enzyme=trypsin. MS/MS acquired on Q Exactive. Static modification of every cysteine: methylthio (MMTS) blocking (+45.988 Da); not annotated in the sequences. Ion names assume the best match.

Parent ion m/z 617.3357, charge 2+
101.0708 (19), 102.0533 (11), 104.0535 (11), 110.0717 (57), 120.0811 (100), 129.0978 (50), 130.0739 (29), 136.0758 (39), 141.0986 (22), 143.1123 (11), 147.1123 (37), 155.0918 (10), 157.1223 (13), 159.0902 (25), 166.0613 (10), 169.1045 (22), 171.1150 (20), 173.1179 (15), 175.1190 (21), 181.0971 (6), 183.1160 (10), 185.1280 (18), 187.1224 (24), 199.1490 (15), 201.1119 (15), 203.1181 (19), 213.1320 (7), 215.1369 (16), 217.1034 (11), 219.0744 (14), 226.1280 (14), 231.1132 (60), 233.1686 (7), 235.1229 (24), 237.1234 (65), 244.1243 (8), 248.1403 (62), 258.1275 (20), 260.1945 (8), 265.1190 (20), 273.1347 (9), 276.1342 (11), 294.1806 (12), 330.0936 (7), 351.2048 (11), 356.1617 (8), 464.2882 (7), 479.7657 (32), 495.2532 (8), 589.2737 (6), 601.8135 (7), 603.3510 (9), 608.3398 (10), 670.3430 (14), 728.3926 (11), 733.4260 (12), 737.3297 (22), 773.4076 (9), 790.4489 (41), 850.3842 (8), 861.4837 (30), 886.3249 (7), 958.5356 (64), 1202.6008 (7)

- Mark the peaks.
  120.0811 → immonium F
958.5356 → y_10
248.1403 → a_2
790.4489 → y_8
147.1123 → y_1
479.7657 → y_10^2
861.4837 → y_9
258.1275 → b_2-H2O
101.0708 → a_1
294.1806 → y_2
733.4260 → y_7
351.2048 → y_3
276.1342 → b_2
608.3398 → p-H2O^2
773.4076 → y_8-NH3
356.1617 → b_3-NH3
495.2532 → PAGPTA internal
464.2882 → y_4

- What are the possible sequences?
  QFPAGPTALGFK, very strong

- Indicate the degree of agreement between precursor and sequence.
  Error +1.2 ppm vs. calculated m/z 617.3350.

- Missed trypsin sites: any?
  There are none.

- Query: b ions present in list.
  b2.

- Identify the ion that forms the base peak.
  You are looking at immonium F at m/z 120.0811, which corresponds to the immonium ion of phenylalanine.